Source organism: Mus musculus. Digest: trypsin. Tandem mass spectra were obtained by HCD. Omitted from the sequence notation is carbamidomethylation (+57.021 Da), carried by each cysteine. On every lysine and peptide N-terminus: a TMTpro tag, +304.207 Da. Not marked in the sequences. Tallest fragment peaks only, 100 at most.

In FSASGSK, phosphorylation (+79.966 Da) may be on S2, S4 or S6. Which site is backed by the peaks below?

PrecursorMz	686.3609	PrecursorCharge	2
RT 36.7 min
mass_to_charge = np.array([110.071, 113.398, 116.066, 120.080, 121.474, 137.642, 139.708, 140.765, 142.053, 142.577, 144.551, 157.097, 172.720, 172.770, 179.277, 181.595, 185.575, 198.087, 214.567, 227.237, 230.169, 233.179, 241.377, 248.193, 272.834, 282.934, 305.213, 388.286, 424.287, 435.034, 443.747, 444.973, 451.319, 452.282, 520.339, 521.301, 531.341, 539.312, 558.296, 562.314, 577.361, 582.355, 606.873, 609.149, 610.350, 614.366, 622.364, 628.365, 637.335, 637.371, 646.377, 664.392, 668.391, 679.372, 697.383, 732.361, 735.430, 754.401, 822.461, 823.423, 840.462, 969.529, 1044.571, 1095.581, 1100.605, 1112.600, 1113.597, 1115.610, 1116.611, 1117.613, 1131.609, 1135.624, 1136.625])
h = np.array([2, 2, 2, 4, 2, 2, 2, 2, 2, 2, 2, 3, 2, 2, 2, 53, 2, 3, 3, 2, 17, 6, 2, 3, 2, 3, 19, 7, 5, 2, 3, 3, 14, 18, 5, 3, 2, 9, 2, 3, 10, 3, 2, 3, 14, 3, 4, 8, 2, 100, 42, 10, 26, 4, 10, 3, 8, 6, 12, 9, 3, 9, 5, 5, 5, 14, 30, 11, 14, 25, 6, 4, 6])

Localized to S6: FSASGS(ph)K. Take b4 at 697.383 and b5 at 754.401: this evidence fits S6 and not S4. The assignment to S6 agrees with b2 at 539.312, b3 at 610.350 and b4 at 697.383, while the assignment to S2 does not.

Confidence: 99%
Assignments:
m/z 120.080: immonium F
m/z 305.213: whole tag
m/z 424.287: a1
m/z 451.319: y1
m/z 452.282: b1
m/z 520.339: y2-H3PO4
m/z 521.301: b2-H2O
m/z 539.312: b2
m/z 577.361: y3-H3PO4
m/z 582.355: a3
m/z 610.350: b3
m/z 637.371: precursor-H3PO4++
m/z 664.392: y4-H3PO4
m/z 679.372: b4-H2O
m/z 697.383: b4
m/z 735.430: y5-H3PO4
m/z 754.401: b5
m/z 822.461: y6-H3PO4
m/z 823.423: b6-H3PO4